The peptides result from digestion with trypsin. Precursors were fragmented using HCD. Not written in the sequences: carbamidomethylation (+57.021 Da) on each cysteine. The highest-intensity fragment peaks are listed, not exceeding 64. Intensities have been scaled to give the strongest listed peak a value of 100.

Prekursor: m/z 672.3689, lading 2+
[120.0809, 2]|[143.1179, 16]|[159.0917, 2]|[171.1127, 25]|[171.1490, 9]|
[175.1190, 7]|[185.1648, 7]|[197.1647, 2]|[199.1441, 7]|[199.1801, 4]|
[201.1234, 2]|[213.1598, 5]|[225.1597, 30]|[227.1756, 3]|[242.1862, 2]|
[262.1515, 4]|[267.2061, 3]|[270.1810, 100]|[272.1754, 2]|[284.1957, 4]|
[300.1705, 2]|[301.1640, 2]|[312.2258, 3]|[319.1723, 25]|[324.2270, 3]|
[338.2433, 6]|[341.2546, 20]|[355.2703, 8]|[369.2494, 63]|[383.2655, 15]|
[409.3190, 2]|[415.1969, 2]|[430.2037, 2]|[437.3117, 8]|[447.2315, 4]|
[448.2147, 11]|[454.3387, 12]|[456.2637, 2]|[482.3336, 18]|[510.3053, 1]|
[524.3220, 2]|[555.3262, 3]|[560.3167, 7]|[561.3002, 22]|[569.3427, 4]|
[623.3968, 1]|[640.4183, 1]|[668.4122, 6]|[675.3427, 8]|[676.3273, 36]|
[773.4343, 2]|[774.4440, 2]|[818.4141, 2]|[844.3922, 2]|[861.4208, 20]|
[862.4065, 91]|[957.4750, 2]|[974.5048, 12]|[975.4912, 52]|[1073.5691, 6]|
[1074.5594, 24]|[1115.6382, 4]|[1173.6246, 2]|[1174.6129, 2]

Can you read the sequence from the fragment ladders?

The precursor has m/z 672.3689 and charge 2+, which gives a neutral mass of 1342.723 Da.

y series from the C-terminal end, starting value H2O + H+ (19.018):
y1 175.1190: +156.1012 = R
y2 262.1515: +87.0325 = S
y3 319.1723: +57.0208 = G
y4 448.2147: +129.0424 = possibly E
y5 561.3002: +113.0855 = L/I
y6 676.3273: +115.0271 = D
y7 862.4065: +186.0792 = W
y8 975.4912: +113.0847 = L/I
y9 1074.5594: +99.0682 = V
y10 1173.6246: +99.0652 = V
End of the y ladder to MH+: 170.11 = a gap that fits A + V, or G + L/I (order open)

For the b series, read from the N-terminus and start from a proton (1.007):
b2 171.1127: +170.1054 = a gap that fits A + V, or G + L/I (order open)
b3 270.1810: +99.0683 = V
b4 369.2494: +99.0684 = V
b5 482.3336: +113.0842 = L/I
b6 668.4122: +186.0786 = W

The steps fix <gap 170.1054>VVLWDL<gap 129.0424>GSR, where a mass stands for residues that they leave open. I and L are not distinguished.

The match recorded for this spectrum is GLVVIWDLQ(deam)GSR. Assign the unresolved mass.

The gap of 170.1054 is GL, calculated 170.106.
The gap of 129.0424 is Q(deam), calculated 129.043.
Total: 1342.725 Da calculated, 1342.723 Da from the precursor.

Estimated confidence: firm, 99%
Ions assigned: 143.12: a2 | 159.09: imm(W) | 171.11: b2 | 171.15: internal VV-28 | 175.12: y1 | 185.16: internal LV-28 | 199.14: internal VV | 213.16: internal LV | 242.19: a3 | 262.15: y2 | 270.18: b3 | 272.18: internal IW-28 | 300.17: internal IW | 301.16: y3-18 | 312.23: internal LVV | 319.17: y3 | 341.25: a4 | 369.25: b4 | 415.20: internal IWD | 430.20: y4-18 | 448.21: y4 | 454.34: a5 | 482.33: b5 | 561.30: y5 | 640.42: a6 | 668.41: b6 | 676.33: y6 | 844.39: y7-18 | 862.41: y7 | 957.48: y8-18 | 975.49: y8 | 1074.56: y9 | 1173.62: y10